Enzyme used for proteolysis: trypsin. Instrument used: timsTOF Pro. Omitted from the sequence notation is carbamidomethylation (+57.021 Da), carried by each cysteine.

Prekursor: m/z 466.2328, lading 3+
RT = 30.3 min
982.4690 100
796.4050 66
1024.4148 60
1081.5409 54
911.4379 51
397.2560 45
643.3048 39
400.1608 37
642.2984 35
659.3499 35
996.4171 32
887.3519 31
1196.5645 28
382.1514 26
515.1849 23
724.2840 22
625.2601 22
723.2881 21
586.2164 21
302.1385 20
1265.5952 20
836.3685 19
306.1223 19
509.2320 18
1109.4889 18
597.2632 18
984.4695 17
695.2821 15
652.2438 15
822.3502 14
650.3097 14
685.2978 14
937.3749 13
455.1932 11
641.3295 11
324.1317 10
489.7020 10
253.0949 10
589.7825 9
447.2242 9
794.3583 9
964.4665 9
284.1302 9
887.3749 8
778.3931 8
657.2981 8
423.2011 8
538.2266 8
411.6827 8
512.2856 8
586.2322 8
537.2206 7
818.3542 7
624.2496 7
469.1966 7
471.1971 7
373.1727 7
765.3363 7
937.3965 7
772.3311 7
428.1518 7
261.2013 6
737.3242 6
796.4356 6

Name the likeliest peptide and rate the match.
LSDVADHFDHIK, very high

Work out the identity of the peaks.
324.1317 is ADH internal; 373.1727 is SDVA internal; 397.2560 is y3; 400.1608 is DHF internal; 423.2011 is VADH internal; 447.2242 is y7-H2O²⁺; 471.1971 is ADHF internal; 512.2856 is y4; 515.1849 is DHFD internal; 537.2206 is HFDH internal; 589.7825 is y10-H2O²⁺; 641.3295 is y5-H2O; 642.2984 is y11²⁺; 659.3499 is y5; 778.3931 is y6-H2O; 796.4050 is y6; 911.4379 is y7; 964.4665 is y8-H2O; 982.4690 is y8; 1081.5409 is y9; 1196.5645 is y10; 1265.5952 is y11-H2O

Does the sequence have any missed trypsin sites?
Zero.